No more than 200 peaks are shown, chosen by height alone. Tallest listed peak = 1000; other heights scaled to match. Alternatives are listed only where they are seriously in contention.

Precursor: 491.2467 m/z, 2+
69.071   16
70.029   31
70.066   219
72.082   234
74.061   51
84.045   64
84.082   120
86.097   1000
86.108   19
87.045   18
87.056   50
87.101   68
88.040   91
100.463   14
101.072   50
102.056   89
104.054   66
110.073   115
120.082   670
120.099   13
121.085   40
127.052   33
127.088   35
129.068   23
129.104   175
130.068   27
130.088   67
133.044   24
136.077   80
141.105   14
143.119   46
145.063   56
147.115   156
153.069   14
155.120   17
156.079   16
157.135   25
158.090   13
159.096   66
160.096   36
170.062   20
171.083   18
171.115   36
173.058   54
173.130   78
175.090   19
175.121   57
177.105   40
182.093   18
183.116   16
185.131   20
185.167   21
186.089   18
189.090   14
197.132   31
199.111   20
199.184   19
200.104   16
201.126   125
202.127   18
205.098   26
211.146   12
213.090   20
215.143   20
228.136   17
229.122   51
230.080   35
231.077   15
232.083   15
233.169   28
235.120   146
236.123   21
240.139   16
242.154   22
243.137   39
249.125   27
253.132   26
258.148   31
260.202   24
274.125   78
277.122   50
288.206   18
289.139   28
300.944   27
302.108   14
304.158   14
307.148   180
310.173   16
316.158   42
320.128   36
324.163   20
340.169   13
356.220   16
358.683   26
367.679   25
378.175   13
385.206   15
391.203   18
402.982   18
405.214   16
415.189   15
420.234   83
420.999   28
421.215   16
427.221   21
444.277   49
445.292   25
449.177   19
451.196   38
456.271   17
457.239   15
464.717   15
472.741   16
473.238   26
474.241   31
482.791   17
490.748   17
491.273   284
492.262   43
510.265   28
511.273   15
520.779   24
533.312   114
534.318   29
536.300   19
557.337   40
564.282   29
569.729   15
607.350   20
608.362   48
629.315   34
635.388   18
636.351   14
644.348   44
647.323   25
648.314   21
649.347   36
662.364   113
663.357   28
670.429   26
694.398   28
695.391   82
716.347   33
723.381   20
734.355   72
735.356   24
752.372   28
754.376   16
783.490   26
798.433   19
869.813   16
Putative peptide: DGFEIIC[Carbamidomethyl]K
Certainty: probable
PTMs: carbamidomethylation on C7; Molecular formula: C43H68N10O14S; Calculated monoisotopic mass: 980.4637 Da; Backbone bonds with an ion: 6 of 7; Protein match: Lysine-specific demethylase 3B (KDM3B, Q7LBC6); Position in protein: 1464-1471; Taxon: Homo sapiens; Neutral mass: 980.479 Da; Specificity: one end was not made by the enzyme
Peak annotations: [(86.10, "imm L/I"), (120.08, "imm F"), (307.15, "y(2)"), (129.10, "y(1)-H2O"), (147.12, "y(1)"), (84.08, "imm K-NH3"), (662.36, "y(5)"), (88.04, "a(1)"), (102.06, "imm E"), (420.23, "y(3)"), (274.13, "internal-IC[Carbamidomethyl]"), (130.09, "y(1)-NH3"), (84.05, "imm E-H2O"), (145.06, "a(2)"), (173.06, "b(2)"), (277.12, "internal-FE"), (644.35, "y(5)-H2O"), (121.09, "imm F isotope"), (243.14, "internal-EI"), (320.13, "b(3)"), (289.14, "y(2)-H2O"), (249.13, "internal-FE-CO"), (133.04, "imm C(cam)"), (215.14, "internal-EI-CO"), (449.18, "b(4)")]

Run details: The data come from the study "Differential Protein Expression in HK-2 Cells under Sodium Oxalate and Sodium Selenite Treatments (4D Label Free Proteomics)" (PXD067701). Sample source (organism): Homo sapiens. Sample conditions: strain: HK-2; material: cells; treatment: sodium oxalate. The proteins underwent trypsin digestion. Tandem mass spectra were obtained on Q Exactive by means of HCD fragmentation.